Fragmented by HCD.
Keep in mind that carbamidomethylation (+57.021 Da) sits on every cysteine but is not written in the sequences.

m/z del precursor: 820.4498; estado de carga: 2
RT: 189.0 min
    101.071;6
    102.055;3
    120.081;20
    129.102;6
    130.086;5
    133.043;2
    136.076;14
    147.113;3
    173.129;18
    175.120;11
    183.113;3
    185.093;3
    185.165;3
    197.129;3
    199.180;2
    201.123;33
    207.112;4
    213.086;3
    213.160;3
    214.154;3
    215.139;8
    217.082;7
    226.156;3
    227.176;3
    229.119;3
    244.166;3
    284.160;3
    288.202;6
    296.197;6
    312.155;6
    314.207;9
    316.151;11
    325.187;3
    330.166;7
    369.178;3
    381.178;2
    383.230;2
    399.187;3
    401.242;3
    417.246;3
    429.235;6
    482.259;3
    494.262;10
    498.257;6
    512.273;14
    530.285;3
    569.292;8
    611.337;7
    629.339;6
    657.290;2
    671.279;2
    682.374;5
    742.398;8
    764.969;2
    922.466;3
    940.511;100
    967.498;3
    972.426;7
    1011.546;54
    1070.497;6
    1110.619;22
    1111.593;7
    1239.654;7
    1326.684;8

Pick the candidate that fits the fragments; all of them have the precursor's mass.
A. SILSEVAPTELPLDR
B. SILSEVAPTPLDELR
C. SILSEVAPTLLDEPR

Pick B, SILSEVAPTPLDELR. Count of matched b and y ions: 12 for A, 14 for B and 12 for C.

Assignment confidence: 0.99
Explained peaks:
175.120 y1
288.202 y2
417.246 y3
742.398 y6
940.511 y8
1011.546 y9
1110.619 y10
1239.654 y11
1326.684 y12
201.123 b2
314.207 b3
401.242 b4
530.285 b5
629.339 b6
183.113 b2-H2O
296.197 b3-H2O
383.230 b4-H2O
512.273 b5-H2O
611.337 b6-H2O
682.374 b7-H2O
173.129 a2
199.180 internal IL-CO
217.082 internal SE
227.176 internal IL
229.119 internal EV
312.155 internal LSE-H2O
316.151 internal SEV
330.166 internal LSE
429.235 internal LSEV
102.055 immonium E